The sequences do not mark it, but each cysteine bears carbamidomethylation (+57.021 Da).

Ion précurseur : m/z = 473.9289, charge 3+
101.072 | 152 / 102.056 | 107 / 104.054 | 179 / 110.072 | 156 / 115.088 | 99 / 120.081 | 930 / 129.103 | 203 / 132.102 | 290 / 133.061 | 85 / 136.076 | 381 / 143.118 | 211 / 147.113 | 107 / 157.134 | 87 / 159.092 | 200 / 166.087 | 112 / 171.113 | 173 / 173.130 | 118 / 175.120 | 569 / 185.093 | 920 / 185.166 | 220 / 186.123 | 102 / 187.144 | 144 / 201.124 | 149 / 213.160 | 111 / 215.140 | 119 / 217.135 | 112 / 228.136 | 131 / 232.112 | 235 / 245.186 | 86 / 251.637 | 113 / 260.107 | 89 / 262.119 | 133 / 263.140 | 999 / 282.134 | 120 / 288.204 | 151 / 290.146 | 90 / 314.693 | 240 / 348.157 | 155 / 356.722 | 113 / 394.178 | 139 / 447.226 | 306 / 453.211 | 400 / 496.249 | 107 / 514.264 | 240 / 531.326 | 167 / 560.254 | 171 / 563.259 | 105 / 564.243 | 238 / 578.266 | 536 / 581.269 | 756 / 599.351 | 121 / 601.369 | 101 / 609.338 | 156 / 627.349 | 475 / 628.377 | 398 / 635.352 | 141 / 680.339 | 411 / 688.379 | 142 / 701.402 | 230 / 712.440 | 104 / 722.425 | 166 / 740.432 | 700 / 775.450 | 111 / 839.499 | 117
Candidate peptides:
#1 EIRDILVQYDR, 99%
Modified residues: none; Molecular formula: C62H102N18O20; Precursor error: +9.2 ppm; Share of listed intensity explained: 37%; From protein: Small ribosomal subunit protein uS9 (NEMVEDRAFT_v1g245162, A7SGN4); Location: 102-112; Organism: Nematostella vectensis; Precursor neutral mass: 1418.765 Da; Order not shown by the fragments: E1-D4
Fragment annotation:
m/z 101.072: imm. Q
m/z 102.056: a1
m/z 136.076: imm. Y
m/z 175.120: y1
m/z 215.140: a2
m/z 282.134: y4-H2O++
m/z 290.146: y2
m/z 453.211: y3
m/z 496.249: b4-H2O
m/z 514.264: b4
m/z 563.259: y4-H2O
m/z 564.243: y4-NH3
m/z 581.269: y4
m/z 599.351: a5
m/z 609.338: b5-H2O
m/z 627.349: b5
m/z 680.339: y5
m/z 712.440: a6
m/z 722.425: b6-H2O
m/z 740.432: b6
m/z 839.499: b7

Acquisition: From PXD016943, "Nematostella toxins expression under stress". organism=Nematostella vectensis. Protease for the digest: trypsin. Tandem mass spectra were obtained on Q Exactive by means of HCD fragmentation.